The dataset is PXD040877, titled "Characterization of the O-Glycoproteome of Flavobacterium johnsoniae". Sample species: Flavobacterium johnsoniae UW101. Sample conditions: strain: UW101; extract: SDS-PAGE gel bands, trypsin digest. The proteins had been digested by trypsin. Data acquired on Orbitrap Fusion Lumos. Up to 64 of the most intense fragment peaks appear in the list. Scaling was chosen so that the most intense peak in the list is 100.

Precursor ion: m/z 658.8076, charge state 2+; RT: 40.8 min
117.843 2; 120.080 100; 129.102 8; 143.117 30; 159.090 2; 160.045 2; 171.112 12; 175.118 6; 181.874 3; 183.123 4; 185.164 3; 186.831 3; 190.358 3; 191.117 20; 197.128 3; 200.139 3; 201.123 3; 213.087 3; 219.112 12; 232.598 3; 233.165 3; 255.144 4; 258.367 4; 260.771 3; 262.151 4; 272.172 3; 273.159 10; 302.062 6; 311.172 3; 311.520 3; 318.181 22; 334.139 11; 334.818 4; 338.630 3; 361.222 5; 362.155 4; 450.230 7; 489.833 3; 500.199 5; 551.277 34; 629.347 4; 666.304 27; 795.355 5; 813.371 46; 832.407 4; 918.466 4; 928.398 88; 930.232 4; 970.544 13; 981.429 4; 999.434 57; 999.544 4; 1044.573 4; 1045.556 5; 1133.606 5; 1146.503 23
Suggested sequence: GLFADFDTTSSR
P(correct): 99%
Next best: none close
Modifications: none
Chemical formula: C57H85N15O21
Calculated mass: 1315.6044 Da
Matched intensity: 77%
Cleavages seen: 9 of 11
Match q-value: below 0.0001
Neutral mass: 1315.601 Da
Fragment matches: imm(F) 120.080; a2 143.117; b2 171.112; y1 175.118; int(FA-CO) 191.117; int(FA) 219.112; y2 262.151; b3 318.181; int(FAD) 334.139; y4 450.230; y5 551.277; y6 666.304; y7-H2O 795.355; y7 813.371; y8 928.398; y9-H2O 981.429; y9 999.434; y10 1146.503